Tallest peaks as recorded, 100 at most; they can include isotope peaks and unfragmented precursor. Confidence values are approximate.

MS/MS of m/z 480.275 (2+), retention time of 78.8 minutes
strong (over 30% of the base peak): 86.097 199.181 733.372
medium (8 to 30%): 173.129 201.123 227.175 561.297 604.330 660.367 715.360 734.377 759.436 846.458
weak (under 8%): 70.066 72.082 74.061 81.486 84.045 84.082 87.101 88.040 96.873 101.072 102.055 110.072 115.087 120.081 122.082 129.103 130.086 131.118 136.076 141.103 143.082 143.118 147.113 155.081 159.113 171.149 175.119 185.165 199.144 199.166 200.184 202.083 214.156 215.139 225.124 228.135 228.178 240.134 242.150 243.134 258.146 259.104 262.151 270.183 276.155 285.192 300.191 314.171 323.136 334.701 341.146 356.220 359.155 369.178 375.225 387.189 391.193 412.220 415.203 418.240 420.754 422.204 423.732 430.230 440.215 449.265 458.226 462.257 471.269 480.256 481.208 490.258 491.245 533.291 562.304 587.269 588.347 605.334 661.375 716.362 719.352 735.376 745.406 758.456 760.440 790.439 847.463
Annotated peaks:
* 147.113 = y1 +K
* 276.155 = y2 +E
* 375.225 = y3 +V
* 462.257 = y4 +S
* 533.291 = y5 +A
* 604.330 = y6 +A
* 733.372 = y7 +E
* 846.458 = y8 +L
* 423.732 = y8++
* 227.175 = b2 +LL
* 356.220 = b3 +E
* 129.103 = y1-H2O
* 130.086 = y1-NH3
* 258.146 = y2-H2O
* 715.360 = y7-H2O
* 199.181 = a2
* 471.269 = precursor-H2O++
* 115.087 = AA-CO internal
* 143.082 = AA internal
* 215.139 = LE-CO internal
* 225.124 = LE-H2O internal
* 243.134 = LE internal
* 314.171 = LEA internal
* 359.155 = EAAS internal
* 387.189 = ASVE internal
* 72.082 = imm(V)
* 84.045 = imm(E-H2O)
* 84.082 = imm(K-NH3)
* 86.097 = imm(L/I)
* 102.055 = imm(E)
* 87.101 = imm(L/I) isotope
* 200.184 = a2 isotope
* 228.178 = b2 isotope
* 605.334 = y6 isotope
* 716.362 = y7-H2O isotope
* 734.377 = y7 isotope
* 735.376 = y7 2nd isotope
* 847.463 = y8 isotope
Interpretation: LLEAASVEK [very high]
Modifications: none
Elemental formula: C42H74N10O15
Matched intensity: 66%
Backbone bonds with an ion: 8 of 8
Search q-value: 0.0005
Stretches of unproven order: none

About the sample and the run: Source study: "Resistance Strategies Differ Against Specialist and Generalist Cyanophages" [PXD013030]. Experimental condition: organism: Synechococcus; treatment: cyanophage infection. The digest was prepared with trypsin. The measurements used Q Exactive as the mass spectrometer and HCD for fragmentation.